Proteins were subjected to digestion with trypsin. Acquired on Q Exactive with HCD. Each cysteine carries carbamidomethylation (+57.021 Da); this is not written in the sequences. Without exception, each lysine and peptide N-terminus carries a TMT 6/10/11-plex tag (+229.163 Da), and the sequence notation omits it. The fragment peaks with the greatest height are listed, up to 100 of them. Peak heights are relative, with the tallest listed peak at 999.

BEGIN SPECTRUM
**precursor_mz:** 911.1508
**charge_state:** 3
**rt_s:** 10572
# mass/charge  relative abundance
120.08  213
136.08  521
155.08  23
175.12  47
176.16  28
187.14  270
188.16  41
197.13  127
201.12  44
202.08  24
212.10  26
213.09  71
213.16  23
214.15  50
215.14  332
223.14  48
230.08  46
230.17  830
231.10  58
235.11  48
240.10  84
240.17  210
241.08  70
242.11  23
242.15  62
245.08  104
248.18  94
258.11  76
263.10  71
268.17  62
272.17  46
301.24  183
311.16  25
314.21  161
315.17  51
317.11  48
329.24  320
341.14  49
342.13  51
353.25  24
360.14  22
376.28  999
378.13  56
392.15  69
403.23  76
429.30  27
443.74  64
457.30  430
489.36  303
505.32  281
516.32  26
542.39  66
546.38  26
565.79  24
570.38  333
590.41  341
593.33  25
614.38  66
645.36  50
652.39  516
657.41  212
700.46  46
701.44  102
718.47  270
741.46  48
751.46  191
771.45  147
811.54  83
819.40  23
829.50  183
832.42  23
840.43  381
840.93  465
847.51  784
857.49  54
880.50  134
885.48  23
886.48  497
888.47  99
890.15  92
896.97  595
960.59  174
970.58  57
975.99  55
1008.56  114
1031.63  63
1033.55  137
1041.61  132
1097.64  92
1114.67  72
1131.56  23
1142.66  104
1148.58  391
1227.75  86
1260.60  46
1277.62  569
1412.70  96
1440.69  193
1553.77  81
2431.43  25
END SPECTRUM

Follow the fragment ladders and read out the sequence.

Precursor at m/z 911.1508 and 3+, hence neutral mass 2730.431 Da.

y series, read from the C-terminus, beginning at water plus a proton (19.018):
y1 376.28: +357.26 = K(+229.16)
y2 489.36: +113.08 = L/I
y3 590.41: +101.05 = T
y4 718.47: +128.06 = Q
y5 847.51: +129.04 = E
y6 960.59: +113.08 = L/I
y7 1031.63: +71.04 = A
Between the last y ion and the whole peptide (MH+): 1699.81 = an unread stretch

b series read N-terminus first; origin at a proton (1.007):
b1 329.24: +328.23 = V with the terminal +229.16
b2 457.30: +128.06 = Q
b3 570.38: +113.08 = L/I
b4 657.41: +87.03 = S
b5 771.45: +114.04 = N
b6 886.48: +115.03 = D
b7 1033.55: +147.07 = F
b8 1148.58: +115.03 = D
b9 1277.62: +129.04 = E
b10 1440.69: +163.07 = Y
b11 1553.77: +113.08 = L/I

Across the two ladders, b 1553.77 to the complement of y 1031.63: 147.05 = M(+15.99)

Match: VQLSNDFDEYIM[Oxidation]AIEQTIK, calculated mass 2730.419 Da. The ladders do not distinguish L from I.

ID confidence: very strong
Peak identities:
376.28 y1
489.36 y2
590.41 y3
718.47 y4
847.51 y5
960.59 y6
1031.63 y7
516.32 y7++
329.24 b1
457.30 b2
570.38 b3
657.41 b4
771.45 b5
886.48 b6
1033.55 b7
1148.58 b8
1277.62 b9
1440.69 b10
1553.77 b11
700.46 y4-H2O
701.44 y4-NH3
829.50 y5-H2O
1114.67 y8-CH4SO
1227.75 y9-CH4SO
1260.60 b9-NH3
301.24 a1
429.30 a2
542.39 a3
1412.70 a10
187.14 internal TI-CO
197.13 internal TI-H2O
201.12 internal LS
202.08 internal SN
214.15 internal QL-CO
215.14 internal TI
230.08 internal ND
235.11 internal DF-CO
240.10 internal EQ-H2O
242.15 internal QL
245.08 internal DE
258.11 internal EQ
263.10 internal DF
315.17 internal LSN
317.11 internal SND
378.13 internal DFD
392.15 internal FDE
120.08 imm. F
136.08 imm. Y
230.17 intact tag